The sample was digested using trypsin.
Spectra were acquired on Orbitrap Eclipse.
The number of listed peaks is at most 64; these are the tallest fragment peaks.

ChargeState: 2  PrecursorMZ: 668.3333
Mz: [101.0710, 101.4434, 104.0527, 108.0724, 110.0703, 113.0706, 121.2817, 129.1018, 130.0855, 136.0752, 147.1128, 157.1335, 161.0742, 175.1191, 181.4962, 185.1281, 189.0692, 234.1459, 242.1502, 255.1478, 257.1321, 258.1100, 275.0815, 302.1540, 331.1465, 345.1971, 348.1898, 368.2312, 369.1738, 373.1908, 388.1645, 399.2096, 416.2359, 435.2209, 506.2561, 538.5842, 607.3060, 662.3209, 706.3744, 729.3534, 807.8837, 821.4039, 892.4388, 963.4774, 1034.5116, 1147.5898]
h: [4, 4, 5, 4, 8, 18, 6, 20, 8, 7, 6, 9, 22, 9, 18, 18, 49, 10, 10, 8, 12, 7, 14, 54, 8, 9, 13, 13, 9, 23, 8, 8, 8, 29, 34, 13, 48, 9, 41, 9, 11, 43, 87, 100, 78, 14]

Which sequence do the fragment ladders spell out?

Precursor m/z = 668.3333, charge = 2+, neutral mass = 1334.652 Da.

The y ladder begins at 19.018 (water plus a proton) and is read from the C-terminus:
y1 147.1128: +128.0950 = K
y2 234.1459: +87.0331 = S
y3 348.1898: +114.0439 = N
y4 435.2209: +87.0311 = S
y5 506.2561: +71.0352 = A
y6 607.3060: +101.0499 = T
y7 706.3744: +99.0684 = V
y8 821.4039: +115.0295 = D
y9 892.4388: +71.0349 = A
y10 963.4774: +71.0386 = A
y11 1034.5116: +71.0342 = A
y12 1147.5898: +113.0782 = L/I
Step from the final y ion to the whole peptide (MH+): 188.07 = a gap, perhaps G + M, or S + T

From a start of one proton (1.007), the b ions read from the N-terminal end:
b2 189.0692: +188.0619 = a gap, perhaps G + M, or S + T
b3 302.1540: +113.0848 = L/I
b4 373.1908: +71.0368 = A
b? 729.3534: +356.1626 = unidentified residues

Putting the steps together: (188.0619 Da)LAAADVTASNSK. This is not a full sequence. L stands for leucine or isoleucine, which have the same mass.

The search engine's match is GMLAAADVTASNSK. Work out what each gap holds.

The gap of 188.0619 is GM, calculated 188.062.
The peptide's calculated mass is 1334.650 Da.

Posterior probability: 99%
Peak annotations: immonium M = 104.0527, y1-H2O = 129.1018, y1-NH3 = 130.0855, y1 = 147.1128, int LA-CO = 157.1335, a2 = 161.0742, int LA = 185.1281, b2 = 189.0692, y2 = 234.1459, int AAD = 258.1100, b3 = 302.1540, a4 = 345.1971, y3 = 348.1898, b4 = 373.1908, y4 = 435.2209, y5 = 506.2561, y6 = 607.3060, y7 = 706.3744, b8 = 729.3534, y8 = 821.4039, y9 = 892.4388, y10 = 963.4774, y11 = 1034.5116, y12 = 1147.5898